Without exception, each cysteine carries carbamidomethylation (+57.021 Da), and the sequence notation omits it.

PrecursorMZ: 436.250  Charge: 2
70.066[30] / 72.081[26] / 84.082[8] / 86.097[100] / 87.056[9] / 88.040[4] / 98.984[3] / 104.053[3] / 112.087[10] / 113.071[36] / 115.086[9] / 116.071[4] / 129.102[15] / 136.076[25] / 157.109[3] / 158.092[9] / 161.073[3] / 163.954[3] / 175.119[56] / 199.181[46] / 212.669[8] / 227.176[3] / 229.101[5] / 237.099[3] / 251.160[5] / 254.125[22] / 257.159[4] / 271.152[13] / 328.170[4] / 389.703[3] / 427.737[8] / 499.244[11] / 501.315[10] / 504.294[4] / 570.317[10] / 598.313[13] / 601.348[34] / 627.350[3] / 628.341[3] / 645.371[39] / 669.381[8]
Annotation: 175.119 -> y1, 504.294 -> y4, 601.348 -> y5, 271.152 -> b2, 499.244 -> b4, 598.313 -> b5, 157.109 -> y1-H2O, 158.092 -> y1-NH3, 257.159 -> y2-NH3, 254.125 -> b2-NH3, 87.056 -> a1, 570.317 -> a5, 427.737 -> precursor-NH3^2, 328.170 -> internal PMV, 70.066 -> imm(P), 72.081 -> imm(V), 104.053 -> imm(M), 112.087 -> imm(R-NH3)
Best hit: NRPMVVR
Assignment confidence: highly likely, 95%
Theoretical neutral mass: 870.4858 Da | Share of listed intensity explained: 43% | Backbone bonds with an ion: 5 of 6 | Source protein: TIGR02302 family protein (HYPDE_22728, N0B1Z9) | Position in protein: 464-470 | Stretches of unproven order: N1-R2

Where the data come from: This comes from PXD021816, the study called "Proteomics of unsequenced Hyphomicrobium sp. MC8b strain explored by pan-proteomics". Sample source (organism): Hyphomicrobium sp. MC8b. Experimental condition: strain: MC8b; material: cells; medium: mineral minimal medium; time: exponential phase; genome: PRJEB40967. The protease used was trypsin. The mass spectrometer used for acquisition was Q Exactive HF.